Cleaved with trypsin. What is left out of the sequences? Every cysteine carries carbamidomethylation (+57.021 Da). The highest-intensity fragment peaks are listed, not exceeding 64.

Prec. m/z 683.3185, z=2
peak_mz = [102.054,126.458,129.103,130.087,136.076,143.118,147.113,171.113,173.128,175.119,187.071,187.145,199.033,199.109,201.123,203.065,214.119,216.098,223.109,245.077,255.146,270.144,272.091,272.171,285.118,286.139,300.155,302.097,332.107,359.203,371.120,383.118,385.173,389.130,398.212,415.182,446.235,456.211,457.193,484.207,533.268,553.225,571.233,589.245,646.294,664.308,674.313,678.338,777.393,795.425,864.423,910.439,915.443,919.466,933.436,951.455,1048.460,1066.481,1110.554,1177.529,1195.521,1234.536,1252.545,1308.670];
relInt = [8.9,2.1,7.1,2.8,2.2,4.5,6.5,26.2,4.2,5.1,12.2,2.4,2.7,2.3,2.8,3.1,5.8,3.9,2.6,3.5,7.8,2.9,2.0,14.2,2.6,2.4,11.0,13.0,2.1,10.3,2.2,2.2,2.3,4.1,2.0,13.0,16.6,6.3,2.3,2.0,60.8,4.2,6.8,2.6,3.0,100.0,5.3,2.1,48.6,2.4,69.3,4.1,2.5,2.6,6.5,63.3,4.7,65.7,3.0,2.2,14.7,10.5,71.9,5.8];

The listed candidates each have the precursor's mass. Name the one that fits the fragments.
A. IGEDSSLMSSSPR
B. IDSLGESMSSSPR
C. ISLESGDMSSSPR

Choose A, IGEDSSLMSSSPR. Matches (b and y ions) = 16 for A, 7 for B and 8 for C.

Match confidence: very strong, 99%
Fragment ions: 102.05 immonium E, 143.12 a2+, 171.11 b2+, 173.13 int SL-CO, 175.12 y1+, 187.07 int GE, 201.12 int SL, 203.07 int DS, 245.08 int ED, 255.15 y2-NH3+, 272.17 y2+, 300.16 b3+, 302.10 int GED, 332.11 int EDS, 359.20 y3+, 389.13 int GEDS, 415.18 b4+, 446.24 y4+, 484.21 b5-H2O+, 533.27 y5+, 571.23 b6-H2O+, 589.25 b6+, 646.29 y6-H2O+, 664.31 y6+, 674.31 prec-H2O++, 777.39 y7+, 864.42 y8+, 933.44 y9-H2O+, 951.46 y9+, 1066.48 y10+, 1195.52 y11+, 1234.54 y12-H2O+, 1252.55 y12+